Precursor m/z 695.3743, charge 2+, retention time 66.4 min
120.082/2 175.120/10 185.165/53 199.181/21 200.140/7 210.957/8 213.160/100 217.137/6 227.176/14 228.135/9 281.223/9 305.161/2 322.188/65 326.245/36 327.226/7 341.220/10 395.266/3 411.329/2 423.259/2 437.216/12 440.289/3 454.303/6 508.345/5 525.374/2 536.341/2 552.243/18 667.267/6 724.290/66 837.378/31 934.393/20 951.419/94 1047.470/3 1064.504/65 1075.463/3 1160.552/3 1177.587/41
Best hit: VLLINLGDDDFR 99%
Chemical formula: C62H100N16O20 | Precursor mass error: +2.9 ppm | Intensity explained: 93% | Bonds covered: 10 of 11 | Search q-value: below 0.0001 | Source protein: Deoxyuridine 5'-triphosphate nucleotidohydrolase (dut, Q57BK5) | Organism: Brucella abortus | Residues the ladder does not order: V1-L2
Peak assignments: y1 175.120; y2 322.188; y3 437.216; y4 552.243; y5 667.267; y6 724.290; y7 837.378; y8 951.419; y9 1064.504; y10 1177.587; b2 213.160; b3 326.245; y2-NH3 305.161; y8-NH3 934.393; y9-NH3 1047.470; y10-NH3 1160.552; b5-NH3 536.341; a2 185.165; LL-CO internal 199.181; IN-CO internal 200.140; LL internal 227.176; IN internal 228.135; LIN internal 341.220; LLIN internal 454.303; imm. F 120.082

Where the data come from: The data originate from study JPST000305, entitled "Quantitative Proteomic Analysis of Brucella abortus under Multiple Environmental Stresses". The sample was sourced from Brucella abortus. The protein sample was treated with trypsin for digestion. The measurements were made on Q Exactive.